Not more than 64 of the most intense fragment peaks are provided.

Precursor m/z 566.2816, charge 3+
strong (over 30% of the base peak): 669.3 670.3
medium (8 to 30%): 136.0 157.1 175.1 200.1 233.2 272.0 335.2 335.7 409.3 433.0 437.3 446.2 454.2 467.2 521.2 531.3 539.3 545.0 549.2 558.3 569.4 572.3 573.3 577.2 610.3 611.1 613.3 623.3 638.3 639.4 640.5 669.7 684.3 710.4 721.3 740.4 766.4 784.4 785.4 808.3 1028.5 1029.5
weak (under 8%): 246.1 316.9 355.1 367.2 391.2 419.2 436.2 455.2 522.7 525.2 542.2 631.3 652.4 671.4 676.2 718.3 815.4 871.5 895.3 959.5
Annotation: 175.1 y1 | 246.1 y2 | 409.3 y3 | 572.3 y4 | 669.3 y5 | 335.2 y5^2+ | 784.4 y6 | 871.5 y7 | 454.2 b4 | 638.3 b6 | 1028.5 b10 | 157.1 y1-H2O | 391.2 y3-H2O | 652.4 y5-NH3 | 355.1 a3 | 539.3 a5 | 136.0 Imm-Y | 455.2 b4 iso1 | 573.3 y4 iso1 | 639.4 b6 iso1 | 785.4 y6 iso1 | 1029.5 b10 iso1
Top hit: RPEAIATSSDPYYAR
Assignment confidence: high, 99%
Modified residues: none | Chemical formula: C74H113N21O25 | Calculated monoisotopic mass: 1695.8216 Da | Cleavages seen: 9 of 14 | Species: Trichodesmium erythraeum | Neutral mass: 1695.823 Da

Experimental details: The sample under study is from Trichodesmium erythraeum IMS101. The proteins were cleaved with trypsin. Acquisition instrument: Orbitrap Fusion. Low-resolution MS/MS; allow 0.5 m/z on fragment masses.